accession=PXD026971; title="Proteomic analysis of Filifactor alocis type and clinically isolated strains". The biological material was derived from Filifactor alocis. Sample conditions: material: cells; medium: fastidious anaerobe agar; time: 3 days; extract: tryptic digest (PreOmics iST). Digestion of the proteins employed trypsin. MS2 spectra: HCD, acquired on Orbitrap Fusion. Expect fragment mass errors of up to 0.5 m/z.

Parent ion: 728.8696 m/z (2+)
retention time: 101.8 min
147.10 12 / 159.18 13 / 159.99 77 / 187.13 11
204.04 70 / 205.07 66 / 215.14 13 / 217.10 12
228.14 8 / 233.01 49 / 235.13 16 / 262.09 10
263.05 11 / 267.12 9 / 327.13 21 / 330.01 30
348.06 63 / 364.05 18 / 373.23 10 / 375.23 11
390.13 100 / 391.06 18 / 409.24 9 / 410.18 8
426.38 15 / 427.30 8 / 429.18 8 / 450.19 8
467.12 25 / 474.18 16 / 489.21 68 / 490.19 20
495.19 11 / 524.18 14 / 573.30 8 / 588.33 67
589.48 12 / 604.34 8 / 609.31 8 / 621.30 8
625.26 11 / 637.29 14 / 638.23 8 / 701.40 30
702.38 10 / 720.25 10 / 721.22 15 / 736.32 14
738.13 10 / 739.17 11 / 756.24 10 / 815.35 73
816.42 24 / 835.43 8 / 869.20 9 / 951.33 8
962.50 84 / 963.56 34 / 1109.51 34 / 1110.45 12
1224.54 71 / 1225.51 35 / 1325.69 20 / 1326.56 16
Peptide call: MTDFFNIVVWGK
Posterior probability: 99%
Elemental formula: C70H101N15O17S; Explained intensity: 68%; Bonds covered: 11 of 11; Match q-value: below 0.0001; Source protein: Single-stranded DNA-binding protein (HMPREF0389_01237, D6GT00); Position in protein: 45-56; Observed mass: 1455.725 Da
What each peak is: 147.10 -> y1 | 204.04 -> y2 | 390.13 -> y3 | 489.21 -> y4 | 588.33 -> y5 | 701.40 -> y6 | 815.35 -> y7 | 962.50 -> y8 | 1109.51 -> y9 | 1224.54 -> y10 | 1325.69 -> y11 | 233.01 -> b2 | 348.06 -> b3 | 495.19 -> b4 | 756.24 -> b6 | 869.20 -> b7 | 215.14 -> b2-H2O | 330.01 -> b3-H2O | 738.13 -> b6-H2O | 739.17 -> b6-NH3 | 951.33 -> b8-NH3 | 467.12 -> a4 | 391.06 -> y3 M+1 | 490.19 -> y4 M+1 | 589.48 -> y5 M+1 | 702.38 -> y6 M+1 | 816.42 -> y7 M+1 | 963.56 -> y8 M+1 | 1110.45 -> y9 M+1 | 1225.51 -> y10 M+1 | 1326.56 -> y11 M+1